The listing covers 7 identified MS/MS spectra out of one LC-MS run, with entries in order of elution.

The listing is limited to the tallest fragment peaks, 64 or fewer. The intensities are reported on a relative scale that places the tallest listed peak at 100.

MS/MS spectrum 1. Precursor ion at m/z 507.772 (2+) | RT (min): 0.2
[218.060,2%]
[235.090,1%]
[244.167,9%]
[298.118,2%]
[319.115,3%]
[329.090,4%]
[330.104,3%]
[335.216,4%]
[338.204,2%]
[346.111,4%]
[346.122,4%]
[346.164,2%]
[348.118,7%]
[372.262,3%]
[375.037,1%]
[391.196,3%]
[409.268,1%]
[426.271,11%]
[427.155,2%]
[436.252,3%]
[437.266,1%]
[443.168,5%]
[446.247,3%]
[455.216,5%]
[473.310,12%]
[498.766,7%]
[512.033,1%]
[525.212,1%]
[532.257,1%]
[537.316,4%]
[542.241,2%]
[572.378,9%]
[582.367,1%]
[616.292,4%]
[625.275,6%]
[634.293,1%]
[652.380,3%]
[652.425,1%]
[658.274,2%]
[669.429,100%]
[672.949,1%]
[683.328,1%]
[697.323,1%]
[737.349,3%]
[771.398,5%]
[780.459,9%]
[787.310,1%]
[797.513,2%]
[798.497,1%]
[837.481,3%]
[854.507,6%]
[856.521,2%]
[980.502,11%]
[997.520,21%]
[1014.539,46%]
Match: C(+57.02)GQPVTKPK
Certainty: very strong
Not ruled out: n/a
Molecular formula: C43H75N13O13S; Order not shown by the fragments: P8-K9
Fragment annotation: {"y6": 669.429, "precursor": 1014.539, "y4": 473.310, "int PVTK": 426.271, "y5": 572.378, "y2": 244.167, "y7-NH3": 780.459, "precursor-H2O++": 498.766, "y8": 854.507, "b6-H2O": 625.275, "b4": 443.168, "b3": 346.122, "b3-NH3": 329.090, "y6++": 335.216, "y3": 372.262, "y8-NH3": 837.481, "b5": 542.241, "b2": 218.060, "b5-NH3": 525.212}

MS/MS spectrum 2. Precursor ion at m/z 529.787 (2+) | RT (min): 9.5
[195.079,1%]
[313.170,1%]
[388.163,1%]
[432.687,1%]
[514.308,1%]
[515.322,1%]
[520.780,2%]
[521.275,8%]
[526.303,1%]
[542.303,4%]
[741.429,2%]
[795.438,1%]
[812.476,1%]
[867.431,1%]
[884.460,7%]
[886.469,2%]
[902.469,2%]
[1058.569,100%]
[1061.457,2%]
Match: RGGASLINDR
Certainty: strong
Not ruled out: n/a
Molecular formula: C42H75N17O15; Order not shown by the fragments: G2-L6, I7-D9
Fragment annotation: {"precursor": 1058.569, "precursor-NH3++": 521.275, "b9": 884.460, "b6": 542.303, "precursor-H2O++": 520.780, "y9": 902.469, "b9-NH3": 867.431, "a6": 514.308}

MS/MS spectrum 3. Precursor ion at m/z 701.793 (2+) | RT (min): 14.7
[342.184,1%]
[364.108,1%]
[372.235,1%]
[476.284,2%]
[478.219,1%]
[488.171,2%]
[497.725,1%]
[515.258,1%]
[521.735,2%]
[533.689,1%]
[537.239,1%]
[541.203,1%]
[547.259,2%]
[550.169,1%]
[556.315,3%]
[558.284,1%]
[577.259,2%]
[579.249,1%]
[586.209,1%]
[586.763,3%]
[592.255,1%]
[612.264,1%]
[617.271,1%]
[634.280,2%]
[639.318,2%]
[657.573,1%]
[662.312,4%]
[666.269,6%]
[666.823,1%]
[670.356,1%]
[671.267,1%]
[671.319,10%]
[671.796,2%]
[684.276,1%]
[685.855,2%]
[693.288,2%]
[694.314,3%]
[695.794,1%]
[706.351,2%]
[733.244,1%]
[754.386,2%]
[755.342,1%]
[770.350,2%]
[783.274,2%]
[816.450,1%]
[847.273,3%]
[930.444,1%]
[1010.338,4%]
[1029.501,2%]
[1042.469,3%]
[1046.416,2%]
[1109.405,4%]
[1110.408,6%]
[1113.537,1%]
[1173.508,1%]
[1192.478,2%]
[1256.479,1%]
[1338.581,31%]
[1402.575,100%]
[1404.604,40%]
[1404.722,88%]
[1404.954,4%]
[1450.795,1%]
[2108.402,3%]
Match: AC(+57.02)ESHM(+15.99)DYVFK
Certainty: strong
Not ruled out: n/a
Molecular formula: C60H87N15O20S2; Order not shown by the fragments: C2-E3, H5-D7
Fragment annotation: {"precursor": 1402.575, "y10++": 666.269, "b8": 1010.338, "b9": 1109.405, "b7": 847.273, "y4": 556.315, "y8": 1042.469, "y9-H2O++": 577.259, "b7-CH4SO": 783.274, "y8++": 521.735, "y10-CH4SO++": 634.280, "b10-CH4SO": 1192.478, "y7++": 478.219, "b10": 1256.479}

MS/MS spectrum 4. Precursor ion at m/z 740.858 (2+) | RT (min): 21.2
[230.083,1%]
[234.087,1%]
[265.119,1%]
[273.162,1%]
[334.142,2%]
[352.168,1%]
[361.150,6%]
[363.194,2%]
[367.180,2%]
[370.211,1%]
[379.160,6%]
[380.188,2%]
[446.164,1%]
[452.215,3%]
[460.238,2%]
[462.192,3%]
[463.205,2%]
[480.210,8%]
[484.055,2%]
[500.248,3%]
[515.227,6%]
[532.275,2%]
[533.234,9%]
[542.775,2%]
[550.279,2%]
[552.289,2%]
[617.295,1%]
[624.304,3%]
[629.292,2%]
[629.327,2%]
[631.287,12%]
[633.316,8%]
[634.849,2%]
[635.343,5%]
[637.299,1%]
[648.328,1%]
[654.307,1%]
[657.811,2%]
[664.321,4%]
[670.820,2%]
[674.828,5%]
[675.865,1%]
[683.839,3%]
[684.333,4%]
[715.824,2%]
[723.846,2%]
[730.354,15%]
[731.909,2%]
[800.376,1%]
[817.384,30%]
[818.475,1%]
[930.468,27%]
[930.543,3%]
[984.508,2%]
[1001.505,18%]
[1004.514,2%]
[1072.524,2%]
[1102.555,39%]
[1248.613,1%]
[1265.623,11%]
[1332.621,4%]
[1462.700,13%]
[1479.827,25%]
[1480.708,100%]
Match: NTYTALSVMHSEK
Certainty: very strong
Not ruled out: n/a
Molecular formula: C63H101N17O22S; Order not shown by the fragments: S11-K13
Fragment annotation: {"precursor": 1480.708, "y10": 1102.555, "y7": 817.384, "y8": 930.468, "y9": 1001.505, "y6": 730.354, "y5": 631.287, "y11": 1265.623, "b5-H2O": 533.234, "b4": 480.210, "y11++": 633.316, "b3-H2O": 361.150, "b3": 379.160, "y12-H2O++": 674.828, "b6": 664.321, "y4": 500.248, "a4": 452.215, "y12++": 683.839, "y11-H2O++": 624.304, "b4-H2O": 462.192, "y3": 363.194, "y10-H2O++": 542.775, "int TY": 265.119, "y7-NH3": 800.376, "y11-NH3": 1248.613}

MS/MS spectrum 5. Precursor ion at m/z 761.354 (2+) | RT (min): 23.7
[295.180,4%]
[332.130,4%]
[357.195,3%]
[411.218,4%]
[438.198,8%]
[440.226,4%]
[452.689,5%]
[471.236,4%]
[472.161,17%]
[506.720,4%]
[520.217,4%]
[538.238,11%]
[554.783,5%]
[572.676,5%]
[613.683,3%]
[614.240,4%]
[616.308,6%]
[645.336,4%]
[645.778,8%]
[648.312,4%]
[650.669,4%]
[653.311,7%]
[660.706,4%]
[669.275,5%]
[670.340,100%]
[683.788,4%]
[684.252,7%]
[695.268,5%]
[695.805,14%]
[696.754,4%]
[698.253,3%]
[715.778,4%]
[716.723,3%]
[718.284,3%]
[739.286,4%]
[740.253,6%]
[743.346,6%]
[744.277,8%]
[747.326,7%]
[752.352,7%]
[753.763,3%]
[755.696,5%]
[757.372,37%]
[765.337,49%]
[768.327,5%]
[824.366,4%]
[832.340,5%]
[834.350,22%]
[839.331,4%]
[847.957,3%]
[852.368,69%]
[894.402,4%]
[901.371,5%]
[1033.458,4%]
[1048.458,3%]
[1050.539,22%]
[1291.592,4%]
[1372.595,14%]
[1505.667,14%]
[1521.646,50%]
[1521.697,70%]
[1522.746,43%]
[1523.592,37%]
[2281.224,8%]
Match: SHSC(+57.02)PPVSPPQDTL
Certainty: strong
Not ruled out: n/a
Molecular formula: C64H100N18O23S; Order not shown by the fragments: S1-C4, P5-V7, P9-T13
Fragment annotation: {"y6": 670.340, "precursor": 1521.697, "b8": 852.368, "b7": 765.337, "y7": 757.372, "b8-H2O": 834.350, "y10": 1050.539, "b4": 472.161, "b13-H2O": 1372.595, "b13++": 695.805, "int PPQD": 438.198, "precursor-H2O++": 752.352, "b7-H2O": 747.326, "y6-NH3": 653.311, "a8": 824.366}

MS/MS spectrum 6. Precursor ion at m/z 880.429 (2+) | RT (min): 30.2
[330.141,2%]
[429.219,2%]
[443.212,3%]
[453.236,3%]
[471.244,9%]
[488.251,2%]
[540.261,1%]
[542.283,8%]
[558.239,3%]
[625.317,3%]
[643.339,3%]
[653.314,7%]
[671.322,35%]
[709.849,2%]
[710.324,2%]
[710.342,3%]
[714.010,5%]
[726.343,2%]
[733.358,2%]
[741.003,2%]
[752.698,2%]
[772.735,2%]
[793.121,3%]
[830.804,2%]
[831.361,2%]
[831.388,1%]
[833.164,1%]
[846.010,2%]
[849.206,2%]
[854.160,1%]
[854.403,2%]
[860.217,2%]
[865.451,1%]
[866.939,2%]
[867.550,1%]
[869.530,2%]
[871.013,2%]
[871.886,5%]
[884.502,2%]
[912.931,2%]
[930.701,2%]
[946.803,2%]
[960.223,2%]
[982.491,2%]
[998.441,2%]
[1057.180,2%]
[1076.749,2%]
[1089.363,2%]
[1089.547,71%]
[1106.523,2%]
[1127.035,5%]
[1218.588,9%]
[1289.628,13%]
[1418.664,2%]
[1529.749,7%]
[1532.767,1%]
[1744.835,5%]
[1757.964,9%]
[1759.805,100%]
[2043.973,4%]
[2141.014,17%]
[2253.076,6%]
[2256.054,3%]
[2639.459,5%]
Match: EVLEAEPPEEYVVEK
Certainty: strong
Not ruled out: n/a
Molecular formula: C79H122N16O29; Order not shown by the fragments: E1-L3, P7-K15
Fragment annotation: {"y9": 1089.547, "b6": 671.322, "y11": 1289.628, "b4": 471.244, "y10": 1218.588, "b5": 542.283, "b6-H2O": 653.314, "b4-H2O": 453.236, "int LEAE": 443.212, "y12": 1418.664}

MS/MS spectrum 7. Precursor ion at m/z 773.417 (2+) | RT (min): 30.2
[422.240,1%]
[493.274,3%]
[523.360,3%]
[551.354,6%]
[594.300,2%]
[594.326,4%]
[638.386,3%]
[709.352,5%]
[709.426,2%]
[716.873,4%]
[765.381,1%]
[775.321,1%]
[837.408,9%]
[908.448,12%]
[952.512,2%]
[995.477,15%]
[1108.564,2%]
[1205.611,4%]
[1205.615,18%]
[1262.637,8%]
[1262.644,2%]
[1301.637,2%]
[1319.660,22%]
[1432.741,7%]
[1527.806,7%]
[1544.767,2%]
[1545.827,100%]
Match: LLGGPLSAQDTAFQK
Certainty: very strong
Not ruled out: n/a
Molecular formula: C69H112N18O22; Order not shown by the fragments: F13-K15
Fragment annotation: {"precursor": 1545.827, "y13": 1319.660, "y11": 1205.615, "y9": 995.477, "y8": 908.448, "y7": 837.408, "y12": 1262.637, "y14": 1432.741, "b6": 551.354, "y6": 709.352, "y5": 594.326, "y14++": 716.873, "a6": 523.360, "b7": 638.386, "y4": 493.274, "b10": 952.512, "y10": 1108.564, "y13-H2O": 1301.637, "y11-H2O++": 594.300, "b8": 709.426, "y3": 422.240}

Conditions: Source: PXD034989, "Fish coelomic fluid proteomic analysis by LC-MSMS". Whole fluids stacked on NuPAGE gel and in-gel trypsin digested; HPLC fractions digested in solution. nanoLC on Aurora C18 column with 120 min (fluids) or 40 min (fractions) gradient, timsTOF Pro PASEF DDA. The protein sample was treated with trypsin for digestion. Instrument | timsTOF Pro.